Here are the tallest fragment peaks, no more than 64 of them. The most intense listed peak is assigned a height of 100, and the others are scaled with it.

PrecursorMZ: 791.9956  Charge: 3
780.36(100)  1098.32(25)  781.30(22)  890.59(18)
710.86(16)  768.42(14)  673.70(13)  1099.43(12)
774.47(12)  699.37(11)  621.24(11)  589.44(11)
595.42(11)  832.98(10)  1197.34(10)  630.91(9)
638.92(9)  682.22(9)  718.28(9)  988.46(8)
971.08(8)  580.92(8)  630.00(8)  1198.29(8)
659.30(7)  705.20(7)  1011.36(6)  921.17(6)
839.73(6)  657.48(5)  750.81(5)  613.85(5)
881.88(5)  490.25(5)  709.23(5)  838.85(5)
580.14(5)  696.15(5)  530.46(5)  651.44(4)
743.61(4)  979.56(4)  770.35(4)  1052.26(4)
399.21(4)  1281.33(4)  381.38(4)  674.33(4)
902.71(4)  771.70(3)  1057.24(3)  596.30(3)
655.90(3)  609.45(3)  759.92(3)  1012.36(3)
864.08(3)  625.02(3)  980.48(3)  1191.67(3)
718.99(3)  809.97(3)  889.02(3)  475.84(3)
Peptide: FNHHC(cam)KDHTVSGDEDYC(cam)PR - almost certain, 99%
Mods: carbamidomethylation on C5 and carbamidomethylation on C17 | Theoretical neutral mass: 2372.9651 Da | Mass error: -0.1 ppm | Explained intensity: 39% | Backbone bonds with an ion: 10 of 18 | Protein match: Tyrosine-protein kinase BAZ1B (BAZ1B, Q9UIG0) | Protein positions: 937-955
Annotation: 399.21 (b3), 589.44 (b9^2), 595.42 (y4), 596.30 (y4 13C), 638.92 (b10^2), 673.70 (b11-NH3^2 or b11-H2O^2), 682.22 (b11^2), 696.15 (b5), 710.86 (b12^2), 718.28 (y12^2), 768.42 (b13^2), 832.98 (b14^2), 839.73 (y14^2), 890.59 (b15^2), 988.46 (y16^2), 1011.36 (y8), 1012.36 (y8 13C), 1098.32 (y9), 1099.43 (y9 13C), 1197.34 (y10), 1198.29 (y10 13C)

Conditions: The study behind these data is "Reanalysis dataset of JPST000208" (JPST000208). The sample under study is from Homo sapiens. Recorded for this sample: material: cultured cells; health: colorectal cancer; mixed cell lines: SW480 (non-metastatic) and SW620 (metastatic). Enzyme used for proteolysis: trypsin. Run on LTQ Orbitrap Velos. Fragment m/z values are accurate only to about 0.5.